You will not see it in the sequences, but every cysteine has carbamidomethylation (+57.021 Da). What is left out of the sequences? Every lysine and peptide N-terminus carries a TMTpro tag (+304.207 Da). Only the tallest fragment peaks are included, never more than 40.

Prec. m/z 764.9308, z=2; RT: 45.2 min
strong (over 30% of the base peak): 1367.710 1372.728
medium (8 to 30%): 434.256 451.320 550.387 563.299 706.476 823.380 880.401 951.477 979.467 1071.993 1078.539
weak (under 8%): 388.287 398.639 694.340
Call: EEMEGVVK (0.99)
Elemental formula: C54[13C]14H115N11[15N]4O21S
Monoisotopic mass: 1527.8464 Da
Precursor mass error: +0.4 ppm
Cleavages seen: 7 of 7
Order taken from the database: none
Peak labels:
b6: 979.467
b7: 1078.539
y1: 451.320
b5: 880.401
b4: 823.380
a6: 951.477
y4: 706.476
b1: 434.256
b2: 563.299
y2: 550.387
b3: 694.340

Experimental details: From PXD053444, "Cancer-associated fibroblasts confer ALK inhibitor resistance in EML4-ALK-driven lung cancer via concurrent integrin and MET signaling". Sample source (organism): Homo sapiens. The study asks how cancer-associated fibroblasts make EML4-ALK-driven non-small cell lung cancer cells resistant to ALK kinase inhibitors. Cell-type-specific labelling with amino acid precursors (CTAP) was combined with TMTpro 16-plex expression proteomics to compare cancer cells in monoculture and in coculture with fibroblasts, treated with vehicle (DMSO) or an ALK inhibitor, with 4 replicates each. All runs here are high-pH fractions of one multiplexed pool. The sample: run type: fraction series; extract: whole proteome (no phospho-enrichment); tmt channels: vehicle (DMSO) or ALK inhibitor (AL1), monoculture or coculture with fibroblasts, 4 replicates each; fraction: 08. Proteins were proteolysed with trypsin. The spectra were recorded on Q Exactive.